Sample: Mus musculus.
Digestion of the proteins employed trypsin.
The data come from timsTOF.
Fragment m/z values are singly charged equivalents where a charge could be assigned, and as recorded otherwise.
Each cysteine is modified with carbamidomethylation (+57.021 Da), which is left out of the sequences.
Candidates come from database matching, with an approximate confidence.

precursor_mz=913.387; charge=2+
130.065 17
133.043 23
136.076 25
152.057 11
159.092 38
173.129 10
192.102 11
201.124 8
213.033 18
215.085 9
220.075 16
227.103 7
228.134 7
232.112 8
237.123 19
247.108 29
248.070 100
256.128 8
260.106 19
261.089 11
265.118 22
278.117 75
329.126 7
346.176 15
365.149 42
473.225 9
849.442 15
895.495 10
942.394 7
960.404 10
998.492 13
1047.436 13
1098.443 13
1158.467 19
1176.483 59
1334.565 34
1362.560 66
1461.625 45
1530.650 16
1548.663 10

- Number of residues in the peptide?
  It has 15 residues.

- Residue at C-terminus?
  Valine, V.

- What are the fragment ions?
  133.043,C(cam) immonium
136.076,Y immonium
159.092,W immonium
173.129,int(TV-CO)
201.124,int(TV)
220.075,int(SC-CO)
228.134,int(VQ)
237.123,a2
247.108,b2-H2O
248.070,int(SC)
260.106,y2-H2O
265.118,b2
278.117,y2
346.176,b3-H2O
365.149,y3
942.394,b8-H2O
960.404,b8
1047.436,b9
1158.467,b10-H2O
1176.483,b10
1334.565,a11
1362.560,b11
1461.625,b12
1530.650,b13-H2O
1548.663,b13

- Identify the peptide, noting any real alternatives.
  YTVQDESHSEWVSCV
Match confidence: 0.99

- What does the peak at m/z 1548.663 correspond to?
  m/z 1548.663 is assigned as b13, that is, the first 13 residues (YTVQDESHSEWVS), charge 1+.

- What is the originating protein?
  Small ribosomal subunit protein RACK1 (Rack1, P68040), residues 140 to 154.

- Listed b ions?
  b2, b8, b9, b10, b11, b12 and b13.

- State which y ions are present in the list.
  y2 and y3.